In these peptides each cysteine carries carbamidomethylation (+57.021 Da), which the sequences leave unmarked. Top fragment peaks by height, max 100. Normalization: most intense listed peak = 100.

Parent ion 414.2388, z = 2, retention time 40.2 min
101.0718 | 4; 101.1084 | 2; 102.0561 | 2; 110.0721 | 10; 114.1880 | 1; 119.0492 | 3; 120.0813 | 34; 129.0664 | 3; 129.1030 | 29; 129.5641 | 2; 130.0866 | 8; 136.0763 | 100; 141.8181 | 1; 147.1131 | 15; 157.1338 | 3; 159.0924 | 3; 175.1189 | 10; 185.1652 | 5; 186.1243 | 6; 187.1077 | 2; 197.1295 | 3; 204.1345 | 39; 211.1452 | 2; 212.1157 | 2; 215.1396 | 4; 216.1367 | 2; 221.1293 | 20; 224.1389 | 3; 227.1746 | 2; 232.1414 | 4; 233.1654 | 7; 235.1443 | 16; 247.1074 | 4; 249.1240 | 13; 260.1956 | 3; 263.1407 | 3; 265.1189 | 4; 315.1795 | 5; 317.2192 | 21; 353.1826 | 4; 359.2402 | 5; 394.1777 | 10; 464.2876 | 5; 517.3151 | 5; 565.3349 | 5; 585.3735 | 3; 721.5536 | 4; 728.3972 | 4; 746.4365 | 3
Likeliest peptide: VYTFIGK - 0.99
Elemental formula: C41H62N8O10
Precursor mass error: +5.0 ppm
Explained intensity: 74%
Protein match: ATP-dependent DNA helicase RecG (recG, A0A0B7GWH0)
Location: 478-484
Neutral mass: 826.463 Da
Assignments:
- 147.1131: y1 +K
- 204.1345: y2 +G
- 317.2192: y3 +I
- 464.2876: y4 +F
- 565.3349: y5 +T
- 728.3972: y6 +Y
- 263.1407: b2 +VY
- 129.1030: y1-18
- 130.0866: y1-17
- 186.1243: y2-18
- 187.1077: y2-17
- 235.1443: a2
- 221.1293: int. TF-28
- 247.1074: int. YT-18
- 249.1240: int. TF
- 265.1189: int. YT
- 101.1084: immonium K
- 120.0813: immonium F
- 136.0763: immonium Y

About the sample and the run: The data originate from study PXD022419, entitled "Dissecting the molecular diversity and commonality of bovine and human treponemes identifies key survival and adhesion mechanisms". Sample details: material: cell pellet. Proteins were digested with trypsin. Spectrometer: Q Exactive.